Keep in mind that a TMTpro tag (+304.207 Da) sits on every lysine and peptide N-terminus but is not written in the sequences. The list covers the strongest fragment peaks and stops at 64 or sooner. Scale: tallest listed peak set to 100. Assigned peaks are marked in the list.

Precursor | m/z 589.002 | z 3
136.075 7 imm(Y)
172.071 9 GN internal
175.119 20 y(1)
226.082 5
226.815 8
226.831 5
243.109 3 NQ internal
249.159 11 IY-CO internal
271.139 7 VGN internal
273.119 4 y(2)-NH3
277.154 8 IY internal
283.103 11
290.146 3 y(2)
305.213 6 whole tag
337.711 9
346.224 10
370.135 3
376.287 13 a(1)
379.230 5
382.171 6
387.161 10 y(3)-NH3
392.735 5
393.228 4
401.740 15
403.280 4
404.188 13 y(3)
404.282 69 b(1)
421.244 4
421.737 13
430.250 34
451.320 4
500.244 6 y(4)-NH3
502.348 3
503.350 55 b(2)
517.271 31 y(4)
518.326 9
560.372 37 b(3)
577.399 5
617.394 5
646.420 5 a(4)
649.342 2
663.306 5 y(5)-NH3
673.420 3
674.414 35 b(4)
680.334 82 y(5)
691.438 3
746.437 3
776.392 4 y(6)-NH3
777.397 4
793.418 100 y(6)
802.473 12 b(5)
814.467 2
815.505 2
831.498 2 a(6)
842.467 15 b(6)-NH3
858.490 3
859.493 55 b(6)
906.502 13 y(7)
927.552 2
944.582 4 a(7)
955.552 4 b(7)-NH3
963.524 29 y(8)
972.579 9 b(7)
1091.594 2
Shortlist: {"VVGNQGIIYLNDR": "confident, 99%"}
PTMs: only the fixed ones
Elemental formula: C72[13C]7H130N20[15N]2O23
Monoisotopic mass: 1763.9855 Da
Explained intensity: 78%
Source protein: Uncharacterized protein (Bd2391, Q6MKJ7)
Observed mass: 1763.984 Da

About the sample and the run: Sample origin: Bdellovibrio bacteriovorus HD100. Sample details: strain: HD100 and K-12 MG1655; material: cell pellet; genotype: wild type; medium: Ca/HEPES buffer. The proteins had been digested by trypsin. The mass spectrometer used for acquisition was Orbitrap Fusion Lumos.